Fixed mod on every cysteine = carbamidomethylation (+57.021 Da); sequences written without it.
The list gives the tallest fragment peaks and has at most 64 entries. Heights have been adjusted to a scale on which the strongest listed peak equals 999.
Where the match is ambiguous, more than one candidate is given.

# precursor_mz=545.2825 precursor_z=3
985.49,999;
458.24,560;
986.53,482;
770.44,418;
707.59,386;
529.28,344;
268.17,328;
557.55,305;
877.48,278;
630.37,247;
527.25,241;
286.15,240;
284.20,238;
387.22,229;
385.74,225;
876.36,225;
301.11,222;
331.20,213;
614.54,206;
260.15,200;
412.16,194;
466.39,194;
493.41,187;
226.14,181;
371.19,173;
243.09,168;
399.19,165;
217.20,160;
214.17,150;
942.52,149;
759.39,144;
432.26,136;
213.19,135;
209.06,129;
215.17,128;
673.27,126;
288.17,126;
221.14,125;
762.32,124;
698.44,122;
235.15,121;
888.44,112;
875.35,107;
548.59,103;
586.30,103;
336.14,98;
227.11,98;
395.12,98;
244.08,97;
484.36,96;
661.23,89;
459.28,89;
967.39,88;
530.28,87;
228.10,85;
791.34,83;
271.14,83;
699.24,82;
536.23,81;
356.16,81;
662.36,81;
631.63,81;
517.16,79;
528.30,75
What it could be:
1. GYWNKPEETAAVLR - 99%
Calculated mass: 1632.8260 Da
Precursor mass error: -0.2 ppm
Backbone bonds with an ion: 11 of 13
From protein: Long-chain-fatty-acid--CoA ligase (lcfA, P94547)
Residues the ladder does not order: G1-Y2, L13-R14
What each peak is:
985.49	y9
458.24	y4
986.53	y9 isotope
707.59	y12^2+
529.28	y5
557.55	y10^2+
630.37	y6
387.22	y3
614.54	y11^2+
493.41	y9^2+
759.39	y7
288.17	y2
221.14	b2
888.44	y8
875.35	b7
459.28	y4 isotope
530.28	y5 isotope
271.14	y2-NH3

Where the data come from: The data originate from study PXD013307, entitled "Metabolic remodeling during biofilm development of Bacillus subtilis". Biological source: Bacillus subtilis subsp. subtilis NCIB 3610 = ATCC 6051 = DSM 10. Experimental condition: strain: NCIB 3610; material: pellicle biofilm cells; time: 32 h. Protein cleavage by trypsin. Ion dissociation was performed by HCD. Low-resolution MS/MS; allow 0.5 m/z on fragment masses.